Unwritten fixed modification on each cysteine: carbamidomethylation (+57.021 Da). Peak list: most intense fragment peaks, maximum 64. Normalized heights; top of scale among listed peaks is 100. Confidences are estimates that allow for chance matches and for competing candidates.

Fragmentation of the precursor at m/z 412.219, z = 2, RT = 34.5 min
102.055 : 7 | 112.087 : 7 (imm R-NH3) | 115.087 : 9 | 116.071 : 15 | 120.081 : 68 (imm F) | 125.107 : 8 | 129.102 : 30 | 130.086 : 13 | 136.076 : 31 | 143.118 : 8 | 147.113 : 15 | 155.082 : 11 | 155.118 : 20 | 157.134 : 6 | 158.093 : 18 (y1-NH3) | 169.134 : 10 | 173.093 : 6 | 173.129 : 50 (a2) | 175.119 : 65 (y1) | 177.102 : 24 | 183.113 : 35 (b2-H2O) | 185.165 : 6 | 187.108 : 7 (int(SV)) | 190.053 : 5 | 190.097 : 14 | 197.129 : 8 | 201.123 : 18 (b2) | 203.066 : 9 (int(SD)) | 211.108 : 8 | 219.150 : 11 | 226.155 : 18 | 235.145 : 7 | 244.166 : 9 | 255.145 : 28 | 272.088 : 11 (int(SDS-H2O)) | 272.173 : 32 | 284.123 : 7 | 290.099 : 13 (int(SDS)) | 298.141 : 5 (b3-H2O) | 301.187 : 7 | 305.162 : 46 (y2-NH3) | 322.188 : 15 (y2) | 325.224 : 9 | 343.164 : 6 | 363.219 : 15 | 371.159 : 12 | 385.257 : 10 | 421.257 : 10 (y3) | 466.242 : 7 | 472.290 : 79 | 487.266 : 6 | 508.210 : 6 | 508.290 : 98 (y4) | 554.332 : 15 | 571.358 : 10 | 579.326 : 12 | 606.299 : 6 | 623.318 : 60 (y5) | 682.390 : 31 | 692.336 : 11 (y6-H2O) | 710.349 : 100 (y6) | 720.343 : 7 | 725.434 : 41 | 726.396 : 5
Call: LSDSVFR
Confidence in the match: 0.99
Mods: none; Chemical formula: C36H58N10O12; Cleavages seen: 6 of 6; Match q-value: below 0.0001; From protein: Toll-like receptor 10 (TLR10, Q9BXR5); Residues: 433-439; Organism: Homo sapiens; Neutral mass: 822.423 Da; Order not fixed by the main ion series: none

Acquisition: organism=Homo sapiens. Cleaved with trypsin. The spectra come from Orbitrap Fusion Lumos, and fragmentation was by HCD.